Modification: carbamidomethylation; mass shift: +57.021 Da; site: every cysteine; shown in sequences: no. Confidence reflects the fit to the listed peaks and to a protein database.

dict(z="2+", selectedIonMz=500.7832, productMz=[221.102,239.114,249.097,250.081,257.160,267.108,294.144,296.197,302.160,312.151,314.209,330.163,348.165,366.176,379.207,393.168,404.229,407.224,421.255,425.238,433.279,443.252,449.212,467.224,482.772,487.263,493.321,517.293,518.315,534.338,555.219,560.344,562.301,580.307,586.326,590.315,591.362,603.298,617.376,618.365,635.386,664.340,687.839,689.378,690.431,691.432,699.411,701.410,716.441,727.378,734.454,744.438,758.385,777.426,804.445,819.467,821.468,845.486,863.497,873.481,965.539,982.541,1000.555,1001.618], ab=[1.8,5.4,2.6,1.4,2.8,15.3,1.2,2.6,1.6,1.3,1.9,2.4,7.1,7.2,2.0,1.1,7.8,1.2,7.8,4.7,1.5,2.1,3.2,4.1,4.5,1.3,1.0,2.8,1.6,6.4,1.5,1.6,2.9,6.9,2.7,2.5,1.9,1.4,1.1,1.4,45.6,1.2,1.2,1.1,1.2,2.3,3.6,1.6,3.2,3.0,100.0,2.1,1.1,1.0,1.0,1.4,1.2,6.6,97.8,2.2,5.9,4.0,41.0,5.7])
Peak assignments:
239.114 a2
249.097 b2-H2O
257.160 y2-NH3
267.108 b2
296.197 int(VTI-H2O)
314.209 int(VTI)
330.163 int(EVT)
348.165 b3-H2O
366.176 b3
404.229 y3-NH3
421.255 y3
443.252 int(EVTI)
449.212 b4-H2O
467.224 b4
534.338 y4
562.301 b5-H2O
580.307 b5
617.376 y5-H2O
618.365 y5-NH3
635.386 y5
716.441 y6-H2O
727.378 b6
734.454 y6
845.486 y7-H2O
863.497 y7
1000.555 p
What it could be:
- HEVTIFVR [firm, 99%]
Modifications: none | Theoretical neutral mass: 999.5502 Da | Error: +1.7 ppm | Backbone bonds with an ion: 6 of 7 | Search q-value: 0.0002 | Species: Mus musculus

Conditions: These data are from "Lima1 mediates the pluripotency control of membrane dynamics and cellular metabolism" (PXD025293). Source species: Mus musculus. Experimental condition: treatment: proximity-dependent biotinylation of Lima1 interactors; extract: anti-biotin antibody enrichment of biotinylated peptides. Peptides were generated by digestion with trypsin. Instrument = timsTOF Pro. The software merged each recognised isotope cluster into one peak at charge 1.